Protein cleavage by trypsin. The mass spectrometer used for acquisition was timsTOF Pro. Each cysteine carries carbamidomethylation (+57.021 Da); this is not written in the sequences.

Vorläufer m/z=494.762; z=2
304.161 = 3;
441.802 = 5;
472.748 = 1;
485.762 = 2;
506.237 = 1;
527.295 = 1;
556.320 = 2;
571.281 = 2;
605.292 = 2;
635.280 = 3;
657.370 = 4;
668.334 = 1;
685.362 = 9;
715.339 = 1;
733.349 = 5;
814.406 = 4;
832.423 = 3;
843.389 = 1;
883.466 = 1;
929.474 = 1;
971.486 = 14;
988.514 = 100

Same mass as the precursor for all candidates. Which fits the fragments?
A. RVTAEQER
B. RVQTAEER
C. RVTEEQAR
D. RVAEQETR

RVQTAEER, labeled B.

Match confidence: very high
Ions assigned:
304.161 → y(2) +ER
605.292 → y(5) +TAE
733.349 → y(6) +Q
832.423 → y(7) +V
556.320 → b(5)
685.362 → b(6) +E
814.406 → b(7) +E
715.339 → y(6)-H2O
668.334 → b(6)-NH3
657.370 → a(6)
485.762 → precursor-H2O++
988.514 → precursor